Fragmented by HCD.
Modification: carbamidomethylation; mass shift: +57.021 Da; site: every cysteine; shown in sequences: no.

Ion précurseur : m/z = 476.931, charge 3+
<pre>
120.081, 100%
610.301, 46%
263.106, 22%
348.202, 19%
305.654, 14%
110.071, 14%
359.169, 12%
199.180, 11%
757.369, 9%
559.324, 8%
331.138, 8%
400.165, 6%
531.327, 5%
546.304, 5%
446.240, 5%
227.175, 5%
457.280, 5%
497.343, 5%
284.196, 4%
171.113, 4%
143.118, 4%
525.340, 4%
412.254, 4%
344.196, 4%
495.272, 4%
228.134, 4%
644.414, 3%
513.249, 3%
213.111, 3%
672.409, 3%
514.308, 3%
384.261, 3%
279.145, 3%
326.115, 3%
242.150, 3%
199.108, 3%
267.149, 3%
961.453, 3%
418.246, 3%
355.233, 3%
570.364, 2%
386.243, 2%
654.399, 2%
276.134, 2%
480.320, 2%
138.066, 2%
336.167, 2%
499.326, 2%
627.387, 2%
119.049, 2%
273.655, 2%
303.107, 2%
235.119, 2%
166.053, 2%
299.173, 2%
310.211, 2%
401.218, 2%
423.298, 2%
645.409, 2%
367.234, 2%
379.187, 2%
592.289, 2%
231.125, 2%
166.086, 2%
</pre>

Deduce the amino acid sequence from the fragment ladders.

Neutral precursor mass: 1427.771 Da, from m/z 476.931 at charge 3+.

y series, reading in from the C-terminus, initial value water plus a proton (19.018):
y1 166.053: +147.035 = M(+15.99)
y2 263.106: +97.053 = P
y3 400.165: +137.059 = H
y4 513.249: +113.084 = L/I
y5 610.301: +97.052 = P
y6 757.369: +147.068 = F
y8 961.453: +204.084 = a gap, perhaps F + G
Gap from the last y ion to MH+: 467.33 = a stretch that the mass alone does not identify

Here is the b series, read from the N-terminus and starting from a proton (1.007):
b2 227.175: +226.168 = tentatively L/I + L/I
b3 284.196: +57.021 = G
b 525.340: +241.144 = a gap, perhaps L/I + Q
b 672.409: +147.069 = F

b 284.196 plus y 961.453 differs from the neutral mass plus two protons by 184.14 = a gap, perhaps A + L/I
b 525.340 plus y 961.453 differs from the neutral mass plus two protons by 57.01 = G

What the steps support is [226.168]G[184.14]GFFPLHPM(ox); they leave the rest open. I and L are not distinguished.

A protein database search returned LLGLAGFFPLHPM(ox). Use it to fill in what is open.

226.168: LL, 226.168 by calculation
184.14: LA, 184.121 by calculation
Peptide mass: 1427.764 Da (calculated).

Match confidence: 99%
Fragment annotation:
y(1) 166.053
y(2) 263.106
y(3) 400.165
y(4) 513.249
y(5) 610.301
y(5)^2 305.654
y(6) 757.369
y(6)^2 379.187
y(8) 961.453
b(2) 227.175
b(3) 284.196
b(6) 525.340
b(7) 672.409
y(2)-CH4SO 199.108
y(3)-CH4SO 336.167
y(5)-CH4SO 546.304
y(5)-CH4SO^2 273.655
b(7)-H2O 654.399
a(2) 199.180
a(6) 497.343
a(7) 644.414
internal-LG-CO 143.118
internal-LG 171.113
internal-HP 235.119
internal-GLA 242.150
internal-AGF 276.134
internal-GLAG 299.173
internal-PLH 348.202
internal-LGLA 355.233
internal-FPLH 495.272
imm H 110.071
imm F 120.081